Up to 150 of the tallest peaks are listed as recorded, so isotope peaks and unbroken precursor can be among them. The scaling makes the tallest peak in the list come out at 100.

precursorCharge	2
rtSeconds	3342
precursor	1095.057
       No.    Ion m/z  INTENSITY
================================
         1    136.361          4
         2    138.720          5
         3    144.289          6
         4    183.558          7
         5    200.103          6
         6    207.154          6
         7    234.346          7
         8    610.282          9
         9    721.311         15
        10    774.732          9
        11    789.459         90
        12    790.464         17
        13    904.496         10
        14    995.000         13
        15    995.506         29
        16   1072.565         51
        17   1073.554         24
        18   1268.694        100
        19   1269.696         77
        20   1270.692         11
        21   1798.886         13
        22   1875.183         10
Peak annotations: 789.459 -> y7+ | 904.496 -> y8+ +D | 1072.565 -> y10+ +PA | 1268.694 -> y12+ +PV | 995.000 -> y19++ | 200.103 -> b2+ +AQ | 790.464 -> y7+ isotope | 995.506 -> y19++ isotope | 1269.696 -> y12+ isotope | 1270.692 -> y12+ 2nd isotope
Candidates, best first:
  AQPSSASYQPVPADPFAIVSR as its M+1 isotope 90%
Formula: C98H150N26O31
Theoretical neutral mass: 2187.0960 Da
Share of listed intensity explained: 78%
Protein's organism: Homo sapiens
Measured neutral mass: 2188.099 Da (M+1 peak)

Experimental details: The sample analysed here came from Homo sapiens. Proteins were subjected to digestion with trypsin. Fragmented by HCD.